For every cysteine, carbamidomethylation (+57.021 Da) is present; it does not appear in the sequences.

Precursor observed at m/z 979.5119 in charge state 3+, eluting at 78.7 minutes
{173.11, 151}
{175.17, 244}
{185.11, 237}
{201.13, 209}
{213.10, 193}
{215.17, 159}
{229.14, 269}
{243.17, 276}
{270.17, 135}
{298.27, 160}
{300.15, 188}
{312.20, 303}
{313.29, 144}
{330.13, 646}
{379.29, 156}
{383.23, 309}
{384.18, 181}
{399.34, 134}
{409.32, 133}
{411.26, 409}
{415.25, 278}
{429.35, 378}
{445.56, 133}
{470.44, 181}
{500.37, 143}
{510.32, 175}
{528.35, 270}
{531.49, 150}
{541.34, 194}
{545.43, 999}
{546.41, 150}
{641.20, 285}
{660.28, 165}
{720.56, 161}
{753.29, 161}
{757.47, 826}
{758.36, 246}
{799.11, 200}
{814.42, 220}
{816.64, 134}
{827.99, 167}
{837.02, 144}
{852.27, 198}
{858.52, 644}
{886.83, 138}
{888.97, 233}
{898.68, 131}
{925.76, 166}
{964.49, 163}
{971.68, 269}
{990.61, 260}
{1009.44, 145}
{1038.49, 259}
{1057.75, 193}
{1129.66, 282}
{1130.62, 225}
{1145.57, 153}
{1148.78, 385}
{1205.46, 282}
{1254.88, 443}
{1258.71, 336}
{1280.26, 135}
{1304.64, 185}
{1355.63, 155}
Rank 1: LDTVVLSTQHADGIDLEGTLTPDIREK
P(correct): 0.99
Modifications: none
Calculated mass: 2935.5138 Da
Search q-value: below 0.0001
Organism: Mycolicibacterium smegmatis
Observed mass: 2935.514 Da
Stretches of unproven order: L1-D2, S7-Q9, H10-A11, D12-L16, G18-T19, P22-D23, I24-K27
Peak identities:
{173.11, 151} none
{175.17, 244} none
{185.11, 237} none
{201.13, 209} a2
{213.10, 193} none
{215.17, 159} none
{229.14, 269} b2
{243.17, 276} none
{270.17, 135} none
{298.27, 160} none
{300.15, 188} none
{312.20, 303} b3-H2O
{313.29, 144} none
{330.13, 646} b3
{379.29, 156} y6 2+
{383.23, 309} none
{384.18, 181} none
{399.34, 134} none
{409.32, 133} none
{411.26, 409} b4-H2O
{415.25, 278} y3-NH3 or b8 2+
{429.35, 378} b4
{445.56, 133} none
{470.44, 181} none
{500.37, 143} a5
{510.32, 175} b5-H2O
{528.35, 270} b5
{531.49, 150} none
{541.34, 194} none
{545.43, 999} y4
{546.41, 150} y4 13C
{641.20, 285} none
{660.28, 165} y5 or b13-H2O 2+
{720.56, 161} none
{753.29, 161} none
{757.47, 826} y6
{758.36, 246} y6 13C
{799.11, 200} none
{814.42, 220} none
{816.64, 134} none
{827.99, 167} none
{837.02, 144} y23 3+
{852.27, 198} none
{858.52, 644} y7
{886.83, 138} y16 2+
{888.97, 233} none
{898.68, 131} none
{925.76, 166} none
{964.49, 163} none
{971.68, 269} y8
{990.61, 260} y18 2+
{1009.44, 145} none
{1038.49, 259} none
{1057.75, 193} none
{1129.66, 282} y10
{1130.62, 225} y10 13C
{1145.57, 153} none
{1148.78, 385} y21 2+
{1205.46, 282} y22 2+
{1254.88, 443} y23 2+
{1258.71, 336} y11
{1280.26, 135} none
{1304.64, 185} none
{1355.63, 155} none

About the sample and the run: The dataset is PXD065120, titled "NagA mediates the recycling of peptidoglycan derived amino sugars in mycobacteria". The sample originates from Mycolicibacterium smegmatis. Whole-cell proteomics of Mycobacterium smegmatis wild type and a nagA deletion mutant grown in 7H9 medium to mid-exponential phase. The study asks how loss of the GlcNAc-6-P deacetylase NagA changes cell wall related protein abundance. Cells grown in 7H9 to OD600 0.8, lysed by lysozyme, bead-beating and sonication; proteins run briefly on SDS-PAGE, in-gel trypsin digestion; nanoLC on Orbitrap Fusion, HCD, label-free. Sample details: material: whole cells; medium: Middlebrook 7H9; time: mid-exponential phase (OD600 0.8); genotype: wild type. Proteins were cut into peptides with trypsin. The peptides were measured on Orbitrap Fusion. Fragment masses are of low resolution, good to about 0.5 m/z.